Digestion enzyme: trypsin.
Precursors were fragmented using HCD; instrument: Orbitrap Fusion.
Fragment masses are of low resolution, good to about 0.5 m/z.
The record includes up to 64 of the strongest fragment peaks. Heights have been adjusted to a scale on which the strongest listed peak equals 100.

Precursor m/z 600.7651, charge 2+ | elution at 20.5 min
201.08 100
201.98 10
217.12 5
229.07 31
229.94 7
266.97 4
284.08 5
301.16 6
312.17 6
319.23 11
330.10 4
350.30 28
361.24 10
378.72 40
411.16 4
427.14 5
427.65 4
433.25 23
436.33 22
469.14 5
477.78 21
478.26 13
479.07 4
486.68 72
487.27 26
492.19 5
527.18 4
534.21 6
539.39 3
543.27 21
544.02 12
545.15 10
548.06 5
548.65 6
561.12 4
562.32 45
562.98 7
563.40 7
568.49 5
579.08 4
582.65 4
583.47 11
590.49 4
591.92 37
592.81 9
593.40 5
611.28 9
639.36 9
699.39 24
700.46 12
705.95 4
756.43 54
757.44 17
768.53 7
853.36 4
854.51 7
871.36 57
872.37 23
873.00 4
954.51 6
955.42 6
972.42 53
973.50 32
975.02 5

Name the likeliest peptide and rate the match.
1. DLTDGHENGSR (prob. 0.99)

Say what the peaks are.
201.08 a2 | 486.68 y9^2 | 871.36 y8 | 756.43 y7 | 972.42 y9 | 562.32 y5 | 378.72 y7^2 | 591.92 parent-H2O^2 | 973.50 y9 isotope | 229.07 b2 | 350.30 y6^2 | 699.39 y6 | 433.25 y4 | 872.37 y8 isotope | 436.33 y8^2 | 543.27 y10^2 | 477.78 y9-H2O^2 | 757.44 y7 isotope | 700.46 y6 isotope | 319.23 y3 | 639.36 b6 | 611.28 a6 | 312.17 b3-H2O | 955.42 y9-NH3 | 954.51 y9-H2O | 301.16 y3-H2O | 330.10 b3 | 853.36 y8-H2O

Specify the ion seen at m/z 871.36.
m/z 871.36 is identified as y8, representing the last 8 residues (DGHENGSR), charge 1+.

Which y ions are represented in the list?
y3, y4, y5, y6, y7, y8, y9 and y10.